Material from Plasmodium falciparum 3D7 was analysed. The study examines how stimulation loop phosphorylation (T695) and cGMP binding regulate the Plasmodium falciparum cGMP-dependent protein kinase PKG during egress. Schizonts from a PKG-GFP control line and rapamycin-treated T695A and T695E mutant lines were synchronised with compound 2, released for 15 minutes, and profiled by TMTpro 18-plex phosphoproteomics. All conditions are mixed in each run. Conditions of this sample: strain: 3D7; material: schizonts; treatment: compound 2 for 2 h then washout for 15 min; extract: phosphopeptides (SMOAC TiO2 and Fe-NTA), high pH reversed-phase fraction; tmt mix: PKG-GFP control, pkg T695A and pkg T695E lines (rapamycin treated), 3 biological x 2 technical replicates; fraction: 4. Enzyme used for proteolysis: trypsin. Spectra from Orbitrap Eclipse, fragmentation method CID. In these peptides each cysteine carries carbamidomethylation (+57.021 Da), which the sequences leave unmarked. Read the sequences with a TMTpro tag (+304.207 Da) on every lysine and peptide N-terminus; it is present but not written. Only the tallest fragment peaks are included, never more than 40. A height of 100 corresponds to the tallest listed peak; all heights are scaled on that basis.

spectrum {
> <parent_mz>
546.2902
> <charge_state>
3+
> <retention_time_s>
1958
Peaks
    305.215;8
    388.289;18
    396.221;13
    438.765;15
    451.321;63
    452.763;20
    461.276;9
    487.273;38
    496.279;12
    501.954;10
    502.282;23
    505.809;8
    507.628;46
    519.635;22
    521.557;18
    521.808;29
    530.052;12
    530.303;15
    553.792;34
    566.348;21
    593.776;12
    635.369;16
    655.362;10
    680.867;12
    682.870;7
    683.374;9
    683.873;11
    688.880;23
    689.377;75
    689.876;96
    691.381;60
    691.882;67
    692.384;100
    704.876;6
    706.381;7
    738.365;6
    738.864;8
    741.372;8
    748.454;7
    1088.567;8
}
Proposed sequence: RESNLS[Phospho]DK - very high
Modified residues: phosphorylation on S6
Formula: C53[13C]14H116N15[15N]4O25P
Monoisotopic mass: 1635.8478 Da
Bond coverage: 4 of 7
Protein: Uncharacterized protein (PF3D7_1356100, Q8IDE1)
Protein positions: 230-237
Organism: Plasmodium falciparum
Order taken from the database: R1-N4
Annotated peaks: 451.321 y(1), 566.348 y(2), 396.221 b(4)^2+, 452.763 b(5)^2+, 593.776 b(7)^2+, 635.369 y(3)-H3PO4, 748.454 y(4)-H3PO4, 487.273 b(6)-H3PO4^2+, 1088.567 b(7)-H3PO4, 305.215 whole tag